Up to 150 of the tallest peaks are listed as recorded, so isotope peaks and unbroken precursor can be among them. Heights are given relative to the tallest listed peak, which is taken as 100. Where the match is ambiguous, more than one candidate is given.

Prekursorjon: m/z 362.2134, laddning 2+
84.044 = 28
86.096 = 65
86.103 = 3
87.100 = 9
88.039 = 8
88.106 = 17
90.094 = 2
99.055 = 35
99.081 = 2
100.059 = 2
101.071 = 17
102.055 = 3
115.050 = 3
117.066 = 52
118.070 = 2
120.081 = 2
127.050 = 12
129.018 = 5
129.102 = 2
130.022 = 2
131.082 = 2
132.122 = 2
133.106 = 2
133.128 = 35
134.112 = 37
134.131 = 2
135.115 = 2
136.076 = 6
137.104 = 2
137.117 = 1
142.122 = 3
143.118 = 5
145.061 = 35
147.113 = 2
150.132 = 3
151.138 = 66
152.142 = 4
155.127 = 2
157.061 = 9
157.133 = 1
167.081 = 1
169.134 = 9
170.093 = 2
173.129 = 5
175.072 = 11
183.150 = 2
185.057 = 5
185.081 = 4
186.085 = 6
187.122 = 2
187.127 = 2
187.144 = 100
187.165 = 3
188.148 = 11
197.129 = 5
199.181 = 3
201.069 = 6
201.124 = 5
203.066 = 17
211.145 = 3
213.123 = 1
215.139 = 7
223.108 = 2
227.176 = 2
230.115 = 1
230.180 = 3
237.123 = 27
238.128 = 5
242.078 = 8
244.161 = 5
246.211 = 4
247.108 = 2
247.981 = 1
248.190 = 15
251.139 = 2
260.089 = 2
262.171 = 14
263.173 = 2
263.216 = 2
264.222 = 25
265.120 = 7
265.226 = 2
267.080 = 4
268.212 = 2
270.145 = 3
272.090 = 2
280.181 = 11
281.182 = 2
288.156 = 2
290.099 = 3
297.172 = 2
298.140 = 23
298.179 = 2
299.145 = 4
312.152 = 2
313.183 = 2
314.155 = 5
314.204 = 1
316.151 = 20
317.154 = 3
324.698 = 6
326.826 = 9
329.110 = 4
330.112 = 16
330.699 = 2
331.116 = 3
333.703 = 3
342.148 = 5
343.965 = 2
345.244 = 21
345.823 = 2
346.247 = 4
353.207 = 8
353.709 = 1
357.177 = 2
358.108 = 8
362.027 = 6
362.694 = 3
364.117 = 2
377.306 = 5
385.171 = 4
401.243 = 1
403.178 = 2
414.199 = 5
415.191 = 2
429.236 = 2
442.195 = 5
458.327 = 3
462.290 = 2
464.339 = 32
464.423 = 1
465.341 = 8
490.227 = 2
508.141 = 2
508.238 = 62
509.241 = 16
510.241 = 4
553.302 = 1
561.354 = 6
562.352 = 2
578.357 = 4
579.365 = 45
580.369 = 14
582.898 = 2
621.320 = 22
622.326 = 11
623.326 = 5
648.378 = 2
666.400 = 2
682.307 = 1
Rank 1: GSDSLIK[Label:2H(4)] (0.99)
PTMs: a SILAC label on K7; Chemical formula: C30H50[2H]4N8O12; Monoisotopic mass: 722.4112 Da
Interpreted peaks: 86.10 -> immonium L/I; 87.10 -> immonium L/I 13C; 88.04 -> immonium D; 117.07 -> a2+; 118.07 -> a2+ 13C; 127.05 -> b2-H2O+; 133.13 -> y1-H2O+; 134.11 -> y1-NH3+; 134.13 -> y1-H2O+ 13C; 135.12 -> y1-NH3+ 13C; 145.06 -> b2+; 151.14 -> y1+; 152.14 -> y1+ 13C; 242.08 -> b3-H2O+; 246.21 -> y2-H2O+; 260.09 -> b3+; 264.22 -> y2+; 265.23 -> y2+ 13C; 272.09 -> int SDS-H2O; 290.10 -> int SDS; 298.14 -> int DSL-H2O; 299.15 -> int DSL-H2O 13C; 316.15 -> int DSL; 317.15 -> int DSL 13C; 324.70 -> y6-H2O++; 329.11 -> b4-H2O+; 333.70 -> y6++; 353.21 -> prec-H2O++; 353.71 -> prec-H2O++ 13C; 377.31 -> y3+; 429.24 -> int DSLI; 442.20 -> b5-H2O+; 464.34 -> y4+; 465.34 -> y4+ 13C; 561.35 -> y5-H2O+; 579.37 -> y5+; 580.37 -> y5+ 13C; 666.40 -> y6+

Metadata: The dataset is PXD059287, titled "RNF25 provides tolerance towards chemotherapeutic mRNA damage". In terms of species, the sample is from Homo sapiens. Sample conditions: strain: HAP1; material: cells; dose: 5 µM; time: 4 hours; extract: diGly (ubiquitin remnant) peptide enrichment. Enzyme used for proteolysis: trypsin. Fragmentation was carried out by HCD, with Q Exactive Plus as the instrument.